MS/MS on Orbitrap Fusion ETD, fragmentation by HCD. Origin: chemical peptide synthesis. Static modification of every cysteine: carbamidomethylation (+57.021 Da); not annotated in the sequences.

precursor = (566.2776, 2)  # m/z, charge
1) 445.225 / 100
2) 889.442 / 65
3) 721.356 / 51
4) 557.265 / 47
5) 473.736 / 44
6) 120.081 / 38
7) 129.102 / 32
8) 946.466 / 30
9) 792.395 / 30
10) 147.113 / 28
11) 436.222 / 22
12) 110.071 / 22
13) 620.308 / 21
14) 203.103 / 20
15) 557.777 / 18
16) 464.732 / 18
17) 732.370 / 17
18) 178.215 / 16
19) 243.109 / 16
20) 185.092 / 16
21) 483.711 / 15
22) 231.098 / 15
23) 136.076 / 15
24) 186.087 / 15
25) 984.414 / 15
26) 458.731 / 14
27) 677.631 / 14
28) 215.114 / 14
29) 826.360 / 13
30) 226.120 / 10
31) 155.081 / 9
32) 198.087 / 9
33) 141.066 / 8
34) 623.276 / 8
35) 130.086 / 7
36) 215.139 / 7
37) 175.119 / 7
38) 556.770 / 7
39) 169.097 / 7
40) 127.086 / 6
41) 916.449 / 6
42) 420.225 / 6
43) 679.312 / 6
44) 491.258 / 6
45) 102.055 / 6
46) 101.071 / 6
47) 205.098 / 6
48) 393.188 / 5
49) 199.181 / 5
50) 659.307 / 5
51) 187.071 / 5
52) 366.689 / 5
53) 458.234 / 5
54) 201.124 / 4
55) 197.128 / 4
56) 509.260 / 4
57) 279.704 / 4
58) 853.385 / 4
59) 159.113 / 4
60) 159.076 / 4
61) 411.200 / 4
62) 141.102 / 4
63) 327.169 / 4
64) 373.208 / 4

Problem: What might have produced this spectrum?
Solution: GGAGPATEACLK
Estimated confidence: almost certain
Close rivals: none close

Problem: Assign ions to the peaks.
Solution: immonium E at 102.06; internal GP-CO at 127.09; y1-H2O at 129.10; y1-NH3 at 130.09; internal PA-CO at 141.10; y1 at 147.11; internal GP at 155.08; internal PA at 169.10; b3 at 186.09; internal TE-CO at 203.10; a4 at 215.11; internal AGP at 226.12; internal TE at 231.10; b4 at 243.11; internal GPAT at 327.17; b6-H2O at 393.19; b6 at 411.20; y3 at 420.23; y8-H2O^2 at 436.22; y8^2 at 445.23; y9-H2O^2 at 464.73; y9^2 at 473.74; y4 at 491.26; y10^2 at 509.26; precursor-H2O^2 at 557.27; y5 at 620.31; b8-H2O at 623.28; y6 at 721.36; y7 at 792.40; y8 at 889.44; y9 at 946.47

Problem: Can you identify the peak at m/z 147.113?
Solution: The signal at m/z 147.113 is annotated y1: the last residue (K), charge 1+.

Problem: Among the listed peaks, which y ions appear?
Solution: y1, y3, y4, y5, y6, y7, y8, y9 and y10.

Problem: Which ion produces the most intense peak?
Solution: The peak at m/z 445.225 comes from y8^2, that is, the last 8 residues (PATEACLK), charge 2+.